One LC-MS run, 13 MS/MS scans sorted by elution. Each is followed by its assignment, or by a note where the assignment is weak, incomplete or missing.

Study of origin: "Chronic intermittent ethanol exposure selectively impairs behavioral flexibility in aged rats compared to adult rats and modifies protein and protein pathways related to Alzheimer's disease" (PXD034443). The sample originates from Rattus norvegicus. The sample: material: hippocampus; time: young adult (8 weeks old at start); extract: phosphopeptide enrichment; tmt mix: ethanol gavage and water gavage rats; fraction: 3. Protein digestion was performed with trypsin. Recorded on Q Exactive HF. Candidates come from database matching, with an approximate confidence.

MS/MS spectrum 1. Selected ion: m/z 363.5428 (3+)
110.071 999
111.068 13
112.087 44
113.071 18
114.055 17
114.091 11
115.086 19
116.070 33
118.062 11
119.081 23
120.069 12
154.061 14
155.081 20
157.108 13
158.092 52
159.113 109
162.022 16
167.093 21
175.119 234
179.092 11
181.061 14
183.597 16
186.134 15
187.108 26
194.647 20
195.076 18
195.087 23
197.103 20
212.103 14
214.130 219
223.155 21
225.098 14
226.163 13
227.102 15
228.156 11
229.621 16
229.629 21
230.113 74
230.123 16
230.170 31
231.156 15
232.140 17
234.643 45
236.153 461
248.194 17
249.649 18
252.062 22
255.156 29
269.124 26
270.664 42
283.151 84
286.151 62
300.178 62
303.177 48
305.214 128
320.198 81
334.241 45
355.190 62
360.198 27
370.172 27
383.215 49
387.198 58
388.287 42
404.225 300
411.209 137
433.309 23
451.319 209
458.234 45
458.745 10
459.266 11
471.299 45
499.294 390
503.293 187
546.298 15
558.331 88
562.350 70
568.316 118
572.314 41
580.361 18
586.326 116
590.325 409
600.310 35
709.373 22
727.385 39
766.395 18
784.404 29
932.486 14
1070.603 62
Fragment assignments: 175.12 is y1; 303.18 is y2; 404.23 is y3; 503.29 is y4; 590.33 is y5; 727.39 is y6; 499.29 is b2; 586.33 is b3; 157.11 is y1-H2O; 158.09 is y1-NH3; 286.15 is y2-NH3; 387.20 is y3-NH3; 572.31 is y5-H2O; 709.37 is y6-H2O; 355.19 is y6-H2O++; 568.32 is b3-H2O; 334.24 is a1; 471.30 is a2; 558.33 is a3; 159.11 is int SV-CO; 187.11 is int SV; 197.10 is int HS-CO; 212.10 is int TQ-H2O; 225.10 is int HS; 230.11 is int TQ; 110.07 is Imm-H; 112.09 is Imm-R-NH3; 305.21 is cleaved tag
Candidate: [TMTpro]-GHSVTQR, 0.99

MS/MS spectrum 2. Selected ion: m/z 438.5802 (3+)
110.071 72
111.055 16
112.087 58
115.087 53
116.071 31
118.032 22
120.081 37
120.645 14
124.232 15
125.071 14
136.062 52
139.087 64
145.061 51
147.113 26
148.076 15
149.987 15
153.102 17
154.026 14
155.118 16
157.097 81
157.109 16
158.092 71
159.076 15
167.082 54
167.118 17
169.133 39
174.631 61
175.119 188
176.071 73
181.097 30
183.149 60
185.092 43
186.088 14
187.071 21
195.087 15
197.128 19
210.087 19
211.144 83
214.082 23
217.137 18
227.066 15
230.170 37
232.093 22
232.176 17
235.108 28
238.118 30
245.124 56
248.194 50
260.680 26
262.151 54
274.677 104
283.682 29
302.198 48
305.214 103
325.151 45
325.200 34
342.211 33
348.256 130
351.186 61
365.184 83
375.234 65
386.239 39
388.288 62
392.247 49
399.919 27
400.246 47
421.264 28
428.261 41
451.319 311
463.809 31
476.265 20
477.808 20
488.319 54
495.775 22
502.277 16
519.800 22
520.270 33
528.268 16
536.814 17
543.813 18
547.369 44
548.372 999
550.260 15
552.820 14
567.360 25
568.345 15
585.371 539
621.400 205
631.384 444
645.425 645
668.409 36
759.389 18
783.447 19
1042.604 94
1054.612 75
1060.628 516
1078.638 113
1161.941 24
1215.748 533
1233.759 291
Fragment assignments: 175.12 is y1; 262.15 is y2; 375.23 is y3; 488.32 is y4; 585.37 is y5; 392.25 is b1; 274.68 is b2++; 365.18 is b3++; 157.11 is y1-H2O; 158.09 is y1-NH3; 245.12 is y2-NH3; 567.36 is y5-H2O; 568.35 is y5-NH3; 668.41 is y6-H3PO4; 631.38 is b3-H3PO4; 421.26 is b5-H3PO4++; 477.81 is b6-H3PO4++; 112.09 is Imm-R-NH3; 305.21 is cleaved tag
Candidate: [TMTpro]-SRT[Phospho]PLISR, 0.99

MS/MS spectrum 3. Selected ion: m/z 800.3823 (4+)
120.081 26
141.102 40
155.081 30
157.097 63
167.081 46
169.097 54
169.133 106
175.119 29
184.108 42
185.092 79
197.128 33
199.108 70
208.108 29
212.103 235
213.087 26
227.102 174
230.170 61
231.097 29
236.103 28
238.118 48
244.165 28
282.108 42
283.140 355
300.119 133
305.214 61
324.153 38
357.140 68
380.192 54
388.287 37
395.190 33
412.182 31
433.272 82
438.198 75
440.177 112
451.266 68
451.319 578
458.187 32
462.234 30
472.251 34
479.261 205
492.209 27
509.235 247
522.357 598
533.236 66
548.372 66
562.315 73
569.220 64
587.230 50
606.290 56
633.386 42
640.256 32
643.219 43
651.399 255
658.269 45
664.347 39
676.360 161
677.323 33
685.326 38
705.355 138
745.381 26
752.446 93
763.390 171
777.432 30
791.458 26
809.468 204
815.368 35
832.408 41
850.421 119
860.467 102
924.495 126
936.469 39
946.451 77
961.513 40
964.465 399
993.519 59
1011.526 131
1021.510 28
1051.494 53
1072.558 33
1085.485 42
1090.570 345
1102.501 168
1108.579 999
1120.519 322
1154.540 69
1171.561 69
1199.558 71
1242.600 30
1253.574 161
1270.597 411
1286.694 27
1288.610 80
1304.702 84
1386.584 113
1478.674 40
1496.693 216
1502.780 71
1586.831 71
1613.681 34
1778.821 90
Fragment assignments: 451.32 is y1; 522.36 is y2; 651.40 is y3; 752.45 is y4; 809.47 is y5; 924.50 is y6; 1011.53 is y7; 1108.58 is y8; 1304.70 is y10; 1586.83 is y13; 433.27 is b1; 562.32 is b2; 676.36 is b3; 763.39 is b4; 850.42 is b5; 964.47 is b6; 1051.49 is b7; 1386.58 is b10; 633.39 is y3-H2O; 791.46 is y5-H2O; 993.52 is y7-H2O; 1090.57 is y8-H2O; 1286.69 is y10-H2O; 1253.57 is y22-NH3++; 832.41 is b5-H2O; 946.45 is b6-H2O; 1120.52 is b8-H3PO4; 1288.61 is b10-H3PO4; 936.47 is a6; 141.10 is int PA-CO; 157.10 is int PS-CO; 167.08 is int PS-H2O; 169.10 is int PA; 169.13 is int PV-CO; 184.11 is int PN-CO; 185.09 is int PS; 197.13 is int PV; 199.11 is int PE-CO; 212.10 is int PN; 213.09 is int TE-H2O; 227.10 is int PE; 231.10 is int TE; 282.11 is int PSD-H2O; 283.14 is int PNA; 300.12 is int PSD; 324.15 is int PEP; 357.14 is int PSDG; 380.19 is int PNAP; 395.19 is int PAPE; 412.18 is int EPNA; 438.20 is int PEPN; 458.19 is int PSDGT; 479.26 is int PNAPV; 509.24 is int PEPNA; 587.23 is int PSDGTE; 606.29 is int PAPEPN; 305.21 is cleaved tag
Candidate: [TMTpro]-QENSSNSS[Phospho]PAPEPNAPVPSDGTEAK[TMTpro], 0.98
Protein match: B-cell CLL/lymphoma 7 protein family member A (Bcl7a, A0A0G2K1R2)
Protein positions: 107-131

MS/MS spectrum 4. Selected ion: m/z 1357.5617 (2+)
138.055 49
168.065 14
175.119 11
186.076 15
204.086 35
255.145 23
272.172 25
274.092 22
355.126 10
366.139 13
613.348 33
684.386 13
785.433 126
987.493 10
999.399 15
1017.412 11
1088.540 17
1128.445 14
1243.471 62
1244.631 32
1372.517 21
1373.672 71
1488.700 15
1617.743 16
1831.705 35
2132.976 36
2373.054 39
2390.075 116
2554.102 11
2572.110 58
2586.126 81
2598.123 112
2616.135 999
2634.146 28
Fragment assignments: 175.12 is y1; 272.17 is y2; 613.35 is y5; 684.39 is y6; 785.43 is y7; 987.49 is y9; 1088.54 is y10; 1244.63 is y12; 1373.67 is y13; 1488.70 is y14; 1617.74 is y15; 2132.98 is y19; 2390.08 is y21; 255.15 is y2-NH3; 2373.05 is y21-NH3; 355.13 is b3-H3PO4; 999.40 is b8-H3PO4; 1128.45 is b9-H3PO4; 1243.47 is b10-H3PO4; 1372.52 is b11-H3PO4; 1831.71 is b16-H3PO4
Candidate: [Acetyl]-S[Phospho]DQERETEEDEGVTSDTAPMLPR, 0.99
Protein match: RCG31229 (Tmem278, A6IUS3)
Protein positions: 2-24

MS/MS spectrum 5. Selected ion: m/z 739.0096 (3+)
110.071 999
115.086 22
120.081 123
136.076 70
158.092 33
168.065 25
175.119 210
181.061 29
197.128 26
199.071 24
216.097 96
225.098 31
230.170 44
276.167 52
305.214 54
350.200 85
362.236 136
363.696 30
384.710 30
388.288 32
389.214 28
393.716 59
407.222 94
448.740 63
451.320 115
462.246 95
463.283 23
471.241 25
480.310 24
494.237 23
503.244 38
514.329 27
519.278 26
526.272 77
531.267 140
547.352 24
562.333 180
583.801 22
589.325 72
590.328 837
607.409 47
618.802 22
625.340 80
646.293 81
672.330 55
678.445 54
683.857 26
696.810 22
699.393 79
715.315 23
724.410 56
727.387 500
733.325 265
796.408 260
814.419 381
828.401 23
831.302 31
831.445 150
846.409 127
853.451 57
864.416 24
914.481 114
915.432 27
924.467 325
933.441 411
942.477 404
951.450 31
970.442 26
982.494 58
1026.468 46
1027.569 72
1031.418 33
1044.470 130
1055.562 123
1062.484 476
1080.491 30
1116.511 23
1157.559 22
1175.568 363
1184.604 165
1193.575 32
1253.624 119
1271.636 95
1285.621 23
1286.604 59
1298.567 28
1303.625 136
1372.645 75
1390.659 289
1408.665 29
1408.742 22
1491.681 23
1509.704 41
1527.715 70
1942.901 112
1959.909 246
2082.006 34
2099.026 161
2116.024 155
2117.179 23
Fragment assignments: 175.12 is y1; 276.17 is y2; 462.25 is y3; 831.30 is y6; 1031.42 is y8; 362.24 is b1; 590.33 is b3; 727.39 is b4; 814.42 is b5; 942.48 is b6; 1055.56 is b7; 1184.60 is b8; 1271.64 is b9; 158.09 is y1-NH3; 531.27 is y4-H3PO4; 646.29 is y5-H3PO4; 846.41 is y7-H3PO4; 933.44 is y8-H3PO4; 1062.48 is y9-H3PO4; 1175.57 is y10-H3PO4; 1303.63 is y11-H3PO4; 1390.66 is y12-H3PO4; 1527.72 is y13-H3PO4; 796.41 is b5-H2O; 924.47 is b6-H2O; 519.28 is b7-H2O++; 583.80 is b8-H2O++; 1253.62 is b9-H2O; 683.86 is b10-H2O++; 828.40 is b13-H3PO4++; 562.33 is a3; 699.39 is a4; 914.48 is a6; 1027.57 is a7; 216.10 is int SQ; 225.10 is int HS; 110.07 is Imm-H; 305.21 is cleaved tag
Candidate: [TMTpro]-GPMHSQLESLSDS[Phospho]WTR, 0.99
Protein match: HECT and RLD domain containing E3 ubiquitin protein ligase family member 1 (Herc1, A0A0G2JTT6)
Protein positions: 1546-1561

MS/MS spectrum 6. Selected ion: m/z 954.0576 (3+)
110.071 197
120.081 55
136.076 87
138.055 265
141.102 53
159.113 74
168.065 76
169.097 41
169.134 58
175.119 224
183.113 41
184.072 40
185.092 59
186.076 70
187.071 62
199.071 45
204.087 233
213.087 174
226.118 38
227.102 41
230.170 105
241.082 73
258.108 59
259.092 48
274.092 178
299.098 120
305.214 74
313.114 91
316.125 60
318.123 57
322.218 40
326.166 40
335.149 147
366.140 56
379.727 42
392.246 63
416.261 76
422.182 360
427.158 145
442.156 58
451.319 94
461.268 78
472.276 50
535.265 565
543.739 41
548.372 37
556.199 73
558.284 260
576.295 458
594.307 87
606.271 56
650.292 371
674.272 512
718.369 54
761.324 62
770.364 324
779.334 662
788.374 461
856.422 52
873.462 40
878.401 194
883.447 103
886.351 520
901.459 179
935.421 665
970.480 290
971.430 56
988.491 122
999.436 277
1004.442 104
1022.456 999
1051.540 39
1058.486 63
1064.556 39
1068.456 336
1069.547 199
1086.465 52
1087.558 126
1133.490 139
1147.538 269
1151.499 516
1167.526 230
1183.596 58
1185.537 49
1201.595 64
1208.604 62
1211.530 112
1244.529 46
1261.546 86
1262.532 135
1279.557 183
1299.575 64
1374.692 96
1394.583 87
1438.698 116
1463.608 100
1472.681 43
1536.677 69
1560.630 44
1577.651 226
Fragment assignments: 175.12 is y1; 335.15 is y2; 422.18 is y3; 535.27 is y4; 650.29 is y5; 779.33 is y6; 878.40 is y7; 935.42 is y8; 1022.46 is y9; 1151.50 is y10; 1279.56 is y11; 1394.58 is y12; 392.25 is b1; 674.27 is b3; 886.35 is b5; 999.44 is b6; 1086.47 is b7; 1185.54 is b8; 1299.58 is b9; 318.12 is y2-NH3; 761.32 is y6-H2O; 1004.44 is y9-H2O; 1133.49 is y10-H2O; 1261.55 is y11-H2O; 1262.53 is y11-NH3; 1463.61 is y13-H3PO4; 1577.65 is y14-H3PO4; 461.27 is b2-H3PO4; 576.30 is b3-H3PO4; 788.37 is b5-H3PO4; 901.46 is b6-H3PO4; 988.49 is b7-H3PO4; 1068.46 is b7-H2O; 1087.56 is b8-H3PO4; 1167.53 is b8-H2O; 1201.60 is b9-H3PO4; 185.09 is int DP-CO; 213.09 is int DP; 258.11 is int QE; 305.21 is cleaved tag
Candidate: [TMTpro]-SS[Phospho]DPDLSVNS[Phospho]DQESGVEDLSC[Carbamidomethyl]R, 0.98
Protein match: Myotubularin related protein 7 (Mtmr7, A0A8I6GGY0)
Protein positions: 636-657

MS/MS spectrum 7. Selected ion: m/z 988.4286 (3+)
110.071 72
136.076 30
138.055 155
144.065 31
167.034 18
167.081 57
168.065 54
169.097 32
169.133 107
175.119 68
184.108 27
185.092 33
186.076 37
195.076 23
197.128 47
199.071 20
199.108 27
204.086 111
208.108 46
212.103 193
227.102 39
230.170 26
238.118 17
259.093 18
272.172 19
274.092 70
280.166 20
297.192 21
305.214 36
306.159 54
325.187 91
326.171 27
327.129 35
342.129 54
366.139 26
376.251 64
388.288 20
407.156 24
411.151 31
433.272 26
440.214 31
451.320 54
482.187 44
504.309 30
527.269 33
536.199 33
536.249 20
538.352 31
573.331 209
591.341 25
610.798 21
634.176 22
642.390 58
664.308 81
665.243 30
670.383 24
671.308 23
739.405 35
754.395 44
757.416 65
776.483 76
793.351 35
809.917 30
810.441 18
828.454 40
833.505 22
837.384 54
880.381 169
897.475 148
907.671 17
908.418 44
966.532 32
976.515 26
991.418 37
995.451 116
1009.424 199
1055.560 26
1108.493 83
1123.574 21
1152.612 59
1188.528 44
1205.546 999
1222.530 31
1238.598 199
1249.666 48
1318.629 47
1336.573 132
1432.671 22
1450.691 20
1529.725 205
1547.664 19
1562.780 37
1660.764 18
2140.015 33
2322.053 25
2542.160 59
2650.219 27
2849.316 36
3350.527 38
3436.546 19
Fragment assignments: 175.12 is y1; 306.16 is y2; 536.25 is y4; 664.31 is y5; 793.35 is y6; 880.38 is y7; 1009.42 is y8; 1108.49 is y9; 1205.55 is y10; 1318.63 is y11; 1432.67 is y12; 1529.73 is y13; 376.25 is b1; 433.27 is b2; 504.31 is b3; 671.31 is b4; 991.42 is y8-H2O; 1188.53 is y10-NH3; 573.33 is b4-H3PO4; 670.38 is b5-H3PO4; 757.42 is b6-H3PO4; 837.38 is b6-H2O; 828.45 is b7-H3PO4; 908.42 is b7-H2O; 995.45 is b8-H3PO4; 1336.57 is b11-H3PO4; 1547.66 is b13-H3PO4; 1660.76 is b14-H3PO4; 167.08 is int PS-H2O; 169.13 is int PV-CO; 184.11 is int PN-CO; 185.09 is int PS; 197.13 is int PV; 199.11 is int PE-CO; 212.10 is int PN; 227.10 is int PE; 325.19 is int PNL; 326.17 is int PVE; 327.13 is int DPN; 342.13 is int PED; 440.21 is int DPNL; 305.21 is cleaved tag
Candidate: [TMTpro]-AGAS[Phospho]PSAS[Phospho]PEDPNLPVESEQTEMR, 0.98
Protein match: Regulator of G-protein signaling 20 (Rgs20, A6JFI9)
Protein positions: 10-33

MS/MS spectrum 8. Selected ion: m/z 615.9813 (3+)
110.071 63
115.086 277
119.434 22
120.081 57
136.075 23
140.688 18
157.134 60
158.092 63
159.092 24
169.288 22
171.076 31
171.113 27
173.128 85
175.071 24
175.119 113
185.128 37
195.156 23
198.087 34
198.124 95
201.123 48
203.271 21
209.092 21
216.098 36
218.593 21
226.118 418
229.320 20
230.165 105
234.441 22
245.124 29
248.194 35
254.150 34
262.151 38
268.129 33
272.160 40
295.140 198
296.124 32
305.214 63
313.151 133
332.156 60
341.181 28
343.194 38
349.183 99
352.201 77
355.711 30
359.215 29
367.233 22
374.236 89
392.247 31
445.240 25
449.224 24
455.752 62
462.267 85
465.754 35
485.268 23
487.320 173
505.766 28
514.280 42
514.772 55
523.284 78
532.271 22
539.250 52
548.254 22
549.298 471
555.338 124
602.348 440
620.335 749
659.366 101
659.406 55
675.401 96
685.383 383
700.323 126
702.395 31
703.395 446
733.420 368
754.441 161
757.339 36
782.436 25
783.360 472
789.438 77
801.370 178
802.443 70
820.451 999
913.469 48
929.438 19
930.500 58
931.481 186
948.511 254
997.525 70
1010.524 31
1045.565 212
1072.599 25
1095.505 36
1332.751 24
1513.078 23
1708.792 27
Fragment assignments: 175.12 is y1; 262.15 is y2; 349.18 is y3; 462.27 is y4; 549.30 is y5; 620.34 is y6; 733.42 is y7; 820.45 is y8; 948.51 is y9; 1045.57 is y10; 523.28 is y10++; 700.32 is b3; 801.37 is b4; 158.09 is y1-NH3; 245.12 is y2-NH3; 332.16 is y3-NH3; 445.24 is y4-NH3; 532.27 is y5-NH3; 802.44 is y8-H2O; 930.50 is y9-H2O; 931.48 is y9-NH3; 465.75 is y9-H2O++; 514.28 is y10-H2O++; 514.77 is y10-NH3++; 487.32 is b2-H3PO4; 602.35 is b3-H3PO4; 703.40 is b4-H3PO4; 783.36 is b4-H2O; 1095.51 is b7-H2O; 157.13 is int LA-CO; 173.13 is int SL-CO; 175.07 is int SS; 185.13 is int LA; 198.09 is int QS-H2O; 198.12 is int PQ-CO; 201.12 is int SL; 216.10 is int QS; 226.12 is int PQ; 254.15 is int SLA-H2O; 272.16 is int SLA; 295.14 is int PQS-H2O; 313.15 is int PQS; 305.21 is cleaved tag
Candidate: [TMTpro]-S[Phospho]LDTPQSLASLSSR, 0.99
Protein match: WWC family member 3 (Wwc3, M0R8P6)
Protein positions: 732-745

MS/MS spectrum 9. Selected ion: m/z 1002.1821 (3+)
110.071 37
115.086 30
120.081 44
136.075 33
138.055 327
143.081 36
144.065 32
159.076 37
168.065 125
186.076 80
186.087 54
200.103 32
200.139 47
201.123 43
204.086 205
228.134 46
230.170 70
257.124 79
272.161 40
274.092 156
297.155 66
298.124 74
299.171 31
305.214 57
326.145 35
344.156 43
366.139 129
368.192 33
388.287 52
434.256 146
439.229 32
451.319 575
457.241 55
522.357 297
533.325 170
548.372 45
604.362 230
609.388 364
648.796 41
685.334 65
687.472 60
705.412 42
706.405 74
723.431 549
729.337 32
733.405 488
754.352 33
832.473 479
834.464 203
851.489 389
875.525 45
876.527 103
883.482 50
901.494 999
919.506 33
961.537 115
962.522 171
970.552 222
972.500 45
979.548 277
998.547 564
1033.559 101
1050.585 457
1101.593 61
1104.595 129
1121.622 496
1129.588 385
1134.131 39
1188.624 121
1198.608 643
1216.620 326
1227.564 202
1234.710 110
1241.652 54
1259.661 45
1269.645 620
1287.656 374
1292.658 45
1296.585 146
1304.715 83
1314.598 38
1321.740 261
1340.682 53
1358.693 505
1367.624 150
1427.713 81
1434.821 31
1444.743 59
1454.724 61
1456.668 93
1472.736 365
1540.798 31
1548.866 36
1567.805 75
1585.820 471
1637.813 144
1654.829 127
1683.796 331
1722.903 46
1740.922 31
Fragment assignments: 451.32 is y1; 522.36 is y2; 609.39 is y3; 723.43 is y4; 851.49 is y5; 979.55 is y6; 1050.59 is y7; 1121.62 is y8; 1234.71 is y9; 1321.74 is y10; 1434.82 is y11; 1548.87 is y12; 434.26 is b1; 533.33 is b2; 604.36 is b3; 733.41 is b4; 832.47 is b5; 1227.56 is b8; 1314.60 is b9; 1456.67 is b11; 1683.80 is b13; 706.41 is y4-NH3; 834.46 is y5-NH3; 961.54 is y6-H2O; 962.52 is y6-NH3; 1033.56 is y7-NH3; 1104.60 is y8-NH3; 1304.72 is y10-NH3; 901.49 is b6-H3PO4; 998.55 is b7-H3PO4; 1129.59 is b8-H3PO4; 1216.62 is b9-H3PO4; 1296.59 is b9-H2O; 1287.66 is b10-H3PO4; 1367.62 is b10-H2O; 1358.69 is b11-H3PO4; 1472.74 is b12-H3PO4; 1585.82 is b13-H3PO4; 705.41 is a4; 115.09 is int AA-CO; 143.08 is int AA; 159.08 is int SA; 186.09 is int AN; 200.10 is int AQ; 200.14 is int NI-CO; 201.12 is int IS; 228.13 is int NI; 257.12 is int QQ; 272.16 is int SIA; 299.17 is int ANI; 344.16 is int SAAN; 305.21 is cleaved tag
Candidate: [TMTpro]-EVAEVS[Phospho]PMSAANISIAAQQNSAK[TMTpro], 0.99
Protein match: Voltage-dependent N-type calcium channel subunit alpha (Cacna1b, A0A8I6A8G2)
Protein positions: 740-762

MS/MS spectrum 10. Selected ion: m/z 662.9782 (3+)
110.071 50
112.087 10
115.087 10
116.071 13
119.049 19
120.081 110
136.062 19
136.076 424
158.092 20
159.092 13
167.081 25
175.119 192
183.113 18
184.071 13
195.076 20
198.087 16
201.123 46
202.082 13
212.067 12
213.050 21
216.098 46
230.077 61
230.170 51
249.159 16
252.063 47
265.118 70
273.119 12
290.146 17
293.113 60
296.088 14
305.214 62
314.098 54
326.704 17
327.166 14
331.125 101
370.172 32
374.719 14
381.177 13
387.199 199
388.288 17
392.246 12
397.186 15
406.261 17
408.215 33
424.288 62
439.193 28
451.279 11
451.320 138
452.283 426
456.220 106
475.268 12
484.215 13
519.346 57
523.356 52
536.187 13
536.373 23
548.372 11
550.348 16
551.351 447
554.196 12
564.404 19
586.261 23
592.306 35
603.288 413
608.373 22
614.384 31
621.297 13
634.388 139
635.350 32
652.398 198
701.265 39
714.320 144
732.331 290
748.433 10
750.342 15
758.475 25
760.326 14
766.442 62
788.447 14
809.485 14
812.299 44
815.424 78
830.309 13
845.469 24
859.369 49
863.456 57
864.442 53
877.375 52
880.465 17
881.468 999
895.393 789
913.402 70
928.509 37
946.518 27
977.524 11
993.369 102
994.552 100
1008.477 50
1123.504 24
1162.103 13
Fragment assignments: 175.12 is y1; 290.15 is y2; 387.20 is y3; 554.20 is y4; 701.27 is y5; 830.31 is y6; 993.37 is y7; 452.28 is b1; 551.35 is b2; 652.40 is b3; 766.44 is b4; 881.47 is b5; 994.55 is b6; 158.09 is y1-NH3; 273.12 is y2-NH3; 370.17 is y3-NH3; 456.22 is y4-H3PO4; 536.19 is y4-H2O; 603.29 is y5-H3PO4; 732.33 is y6-H3PO4; 812.30 is y6-H2O; 895.39 is y7-H3PO4; 1008.48 is y8-H3PO4; 1123.50 is y9-H3PO4; 634.39 is b3-H2O; 748.43 is b4-H2O; 863.46 is b5-H2O; 864.44 is b5-NH3; 977.52 is b6-NH3; 424.29 is a1; 523.36 is a2; 183.11 is int VT-H2O; 198.09 is int TN-H2O; 201.12 is int VT; 202.08 is int ND-CO; 216.10 is int TN; 230.08 is int ND; 265.12 is int YE-CO; 293.11 is int YE; 331.13 is int TND; 112.09 is Imm-R-NH3; 120.08 is Imm-F; 136.08 is Imm-Y; 305.21 is cleaved tag
Candidate: [TMTpro]-FVTNDIYEFS[Phospho]PDR, 0.99
Protein match: Layilin (Layn, A0ABK0L4T7)
Protein positions: 350-362

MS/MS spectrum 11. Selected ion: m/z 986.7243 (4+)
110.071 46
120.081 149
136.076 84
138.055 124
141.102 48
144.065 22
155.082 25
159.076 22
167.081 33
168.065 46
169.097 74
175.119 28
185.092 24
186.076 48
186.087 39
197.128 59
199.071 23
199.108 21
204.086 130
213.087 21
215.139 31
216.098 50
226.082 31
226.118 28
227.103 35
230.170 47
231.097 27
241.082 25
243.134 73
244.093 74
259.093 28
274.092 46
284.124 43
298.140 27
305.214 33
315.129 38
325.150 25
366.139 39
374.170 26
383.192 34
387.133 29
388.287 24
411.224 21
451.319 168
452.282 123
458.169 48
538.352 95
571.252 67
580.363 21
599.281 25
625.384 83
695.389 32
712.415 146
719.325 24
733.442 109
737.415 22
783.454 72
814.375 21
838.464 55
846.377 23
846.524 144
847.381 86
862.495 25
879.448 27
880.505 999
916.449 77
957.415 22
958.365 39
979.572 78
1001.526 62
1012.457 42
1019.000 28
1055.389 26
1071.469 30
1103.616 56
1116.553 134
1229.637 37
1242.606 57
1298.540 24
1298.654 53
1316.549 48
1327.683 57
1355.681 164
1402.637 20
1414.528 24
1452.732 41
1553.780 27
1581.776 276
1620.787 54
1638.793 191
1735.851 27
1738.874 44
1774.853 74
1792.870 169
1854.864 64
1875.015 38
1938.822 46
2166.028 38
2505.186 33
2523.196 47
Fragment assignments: 451.32 is y1; 538.35 is y2; 625.38 is y3; 712.42 is y4; 783.45 is y5; 880.51 is y6; 979.57 is y7; 452.28 is b1; 737.42 is b4; 838.46 is b5; 1001.53 is b6; 1116.55 is b7; 1229.64 is b8; 695.39 is y4-NH3; 862.50 is y6-H2O; 1019.00 is y18-NH3++; 1298.65 is b9-H3PO4; 1355.68 is b10-H3PO4; 1452.73 is b11-H3PO4; 1581.78 is b12-H3PO4; 1638.79 is b13-H3PO4; 1735.85 is b14-H3PO4; 1792.87 is b15-H3PO4; 2166.03 is b18-H3PO4; 2523.20 is b22-H3PO4; 141.10 is int PA-CO; 155.08 is int GP; 159.08 is int AS; 169.10 is int PA; 197.13 is int VP; 199.11 is int PT; 216.10 is int SQ; 227.10 is int PE; 284.12 is int GPE; 374.17 is int PFE; 599.28 is int PGPFEA; 120.08 is Imm-F; 136.08 is Imm-Y; 305.21 is cleaved tag
Candidate: [TMTpro]-FPTSTYDLS[Phospho]GPEGPGPFEASQAADSAVPASSSK[TMTpro], 0.99

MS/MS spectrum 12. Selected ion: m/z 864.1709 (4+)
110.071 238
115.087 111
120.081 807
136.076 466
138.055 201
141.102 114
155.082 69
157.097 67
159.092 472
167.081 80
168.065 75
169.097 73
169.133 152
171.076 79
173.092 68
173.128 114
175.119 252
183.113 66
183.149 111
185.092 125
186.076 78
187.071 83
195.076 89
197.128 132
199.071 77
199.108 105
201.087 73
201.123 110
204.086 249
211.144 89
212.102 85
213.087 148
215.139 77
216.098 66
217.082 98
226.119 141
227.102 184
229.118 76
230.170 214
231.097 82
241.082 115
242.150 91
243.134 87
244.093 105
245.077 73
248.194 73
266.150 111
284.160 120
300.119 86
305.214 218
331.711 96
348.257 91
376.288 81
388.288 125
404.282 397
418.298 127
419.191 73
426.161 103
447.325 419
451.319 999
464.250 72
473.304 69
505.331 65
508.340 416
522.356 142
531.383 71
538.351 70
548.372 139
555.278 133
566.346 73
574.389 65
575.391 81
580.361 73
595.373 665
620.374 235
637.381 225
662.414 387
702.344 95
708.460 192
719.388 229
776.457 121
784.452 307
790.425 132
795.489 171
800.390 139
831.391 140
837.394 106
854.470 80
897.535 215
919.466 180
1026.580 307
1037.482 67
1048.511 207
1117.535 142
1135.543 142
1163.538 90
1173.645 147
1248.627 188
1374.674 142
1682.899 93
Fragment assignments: 451.32 is y1; 508.34 is y2; 595.37 is y3; 708.46 is y4; 795.49 is y5; 1682.90 is y13; 418.30 is b1; 719.39 is b4; 790.43 is b5; 919.47 is b6; 1048.51 is b7; 1135.54 is b8; 1248.63 is b9; 1117.54 is b8-H2O; 1374.67 is b11-H3PO4; 244.09 is int GDA; 266.15 is int SPV-H2O; 284.16 is int SPV; 300.12 is int PSD; 419.19 is int PSFS; 120.08 is Imm-F; 159.09 is Imm-W; 305.21 is cleaved tag
Candidate: [TMTpro]-LEGDAEESLGS[Phospho]PSDPSFSPVSWSISGK[TMTpro], 0.85 / [TMTpro]-LEGDAEESLGSPS[Phospho]DPSFSPVSWSISGK[TMTpro], 0.05
Same sequence; the site is what is uncertain.
Protein match: HECT and RLD domain containing E3 ubiquitin protein ligase family member 1 (Herc1, A0A0G2JTT6)
Protein positions: 3481-3507

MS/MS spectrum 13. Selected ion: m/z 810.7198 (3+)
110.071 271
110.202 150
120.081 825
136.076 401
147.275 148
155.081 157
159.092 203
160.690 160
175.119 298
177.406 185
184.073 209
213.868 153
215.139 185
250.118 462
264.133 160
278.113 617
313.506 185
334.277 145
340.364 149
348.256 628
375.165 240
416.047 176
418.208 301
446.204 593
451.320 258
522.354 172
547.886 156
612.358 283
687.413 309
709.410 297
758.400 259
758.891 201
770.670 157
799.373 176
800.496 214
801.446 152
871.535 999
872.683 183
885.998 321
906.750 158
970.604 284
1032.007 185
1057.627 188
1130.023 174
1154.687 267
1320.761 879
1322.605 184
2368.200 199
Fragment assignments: 175.12 is y1; 687.41 is y6; 800.50 is y7; 871.54 is y8; 970.60 is y9; 1057.63 is y10; 1154.69 is y11; 758.40 is y14++; 612.36 is y12-H3PO4++; 1320.76 is y13-H3PO4; 709.41 is y14-H3PO4++; 886.00 is y19-H3PO4++
Candidate: [Acetyl]-SS[Phospho]PPAPGAAGPPS[Phospho]PSVALTNLALR, 0.65 / [Acetyl]-S[Phospho]SPPAPGAAGPPS[Phospho]PSVALTNLALR, 0.25
Same sequence; the site is what is uncertain.
Protein match: Serine and arginine rich splicing factor 11 (Srsf11, A0ABK0LAC0)
Protein positions: 2-25